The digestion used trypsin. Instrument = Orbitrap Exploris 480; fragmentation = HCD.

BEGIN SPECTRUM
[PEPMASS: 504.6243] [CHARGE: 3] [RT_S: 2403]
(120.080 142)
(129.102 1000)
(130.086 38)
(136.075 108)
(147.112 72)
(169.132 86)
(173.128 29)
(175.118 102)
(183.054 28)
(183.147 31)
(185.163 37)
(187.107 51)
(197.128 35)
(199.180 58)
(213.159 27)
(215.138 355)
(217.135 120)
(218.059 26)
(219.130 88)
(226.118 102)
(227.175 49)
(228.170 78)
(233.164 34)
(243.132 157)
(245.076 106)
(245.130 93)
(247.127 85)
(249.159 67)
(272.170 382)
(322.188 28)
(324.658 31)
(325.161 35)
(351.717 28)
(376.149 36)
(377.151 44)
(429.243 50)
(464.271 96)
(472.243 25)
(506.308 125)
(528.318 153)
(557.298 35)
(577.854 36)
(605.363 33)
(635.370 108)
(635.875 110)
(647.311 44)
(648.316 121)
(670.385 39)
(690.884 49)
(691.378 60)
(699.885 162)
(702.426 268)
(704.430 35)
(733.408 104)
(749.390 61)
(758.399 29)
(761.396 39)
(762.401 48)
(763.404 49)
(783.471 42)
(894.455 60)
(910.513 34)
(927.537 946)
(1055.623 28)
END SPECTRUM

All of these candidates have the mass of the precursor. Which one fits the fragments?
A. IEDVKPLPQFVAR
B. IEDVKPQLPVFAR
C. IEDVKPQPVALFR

Answer: C, IEDVKPQPVALFR.

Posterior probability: 0.99
Peak identities: 175.118 (y_1); 322.188 (y_2); 506.308 (y_4); 702.426 (y_6); 351.717 (y_6(2+)); 927.537 (y_8); 464.271 (y_8(2+)); 1055.623 (y_9); 528.318 (y_9(2+)); 577.854 (y_10(2+)); 635.370 (y_11(2+)); 699.885 (y_12(2+)); 243.132 (b_2); 910.513 (y_8-NH3); 690.884 (y_12-H2O(2+)); 691.378 (y_12-NH3(2+)); 215.138 (a_2); 169.132 (int PV-CO); 197.128 (int PV); 226.118 (int PQ); 228.170 (int VK); 245.076 (int ED); 120.080 (Imm-F); 635.875 (y_11(2+) isotope)